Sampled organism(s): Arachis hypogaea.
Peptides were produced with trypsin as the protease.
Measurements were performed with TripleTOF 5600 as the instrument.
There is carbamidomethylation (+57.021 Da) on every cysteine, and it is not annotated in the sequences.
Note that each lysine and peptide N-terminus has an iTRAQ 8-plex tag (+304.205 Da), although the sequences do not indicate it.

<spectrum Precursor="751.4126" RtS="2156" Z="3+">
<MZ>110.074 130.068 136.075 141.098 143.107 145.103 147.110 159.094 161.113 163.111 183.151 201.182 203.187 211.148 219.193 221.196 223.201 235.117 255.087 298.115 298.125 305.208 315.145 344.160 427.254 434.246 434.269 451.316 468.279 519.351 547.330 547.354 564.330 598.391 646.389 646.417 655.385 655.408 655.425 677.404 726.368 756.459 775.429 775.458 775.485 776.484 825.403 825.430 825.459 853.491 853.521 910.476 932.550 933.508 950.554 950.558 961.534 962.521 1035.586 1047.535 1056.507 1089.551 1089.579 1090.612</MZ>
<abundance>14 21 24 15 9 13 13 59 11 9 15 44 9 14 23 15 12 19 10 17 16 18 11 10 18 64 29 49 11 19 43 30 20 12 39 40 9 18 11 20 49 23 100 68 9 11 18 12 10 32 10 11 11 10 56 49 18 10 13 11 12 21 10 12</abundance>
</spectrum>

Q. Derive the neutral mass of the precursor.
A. The neutral mass is 2251.216 Da, from (m/z − 1.00728) × 3.

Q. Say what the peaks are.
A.
ion	m/z
y1 +K	451.316
y2 +F	598.391
y3 +G	655.408
y4 +T	756.459
y5 +P	853.521
y5++	427.254
y6 +P	950.558
b2 +EL	547.330
b3 +V	646.417
b4 +E	775.458
b5 +W	961.534
b6 +Q	1089.579
y6-H2O	932.550
a2	519.351
imm W	159.094

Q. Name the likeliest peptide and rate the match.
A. ELVEWQVNPPTGFK
Probability correct: 0.99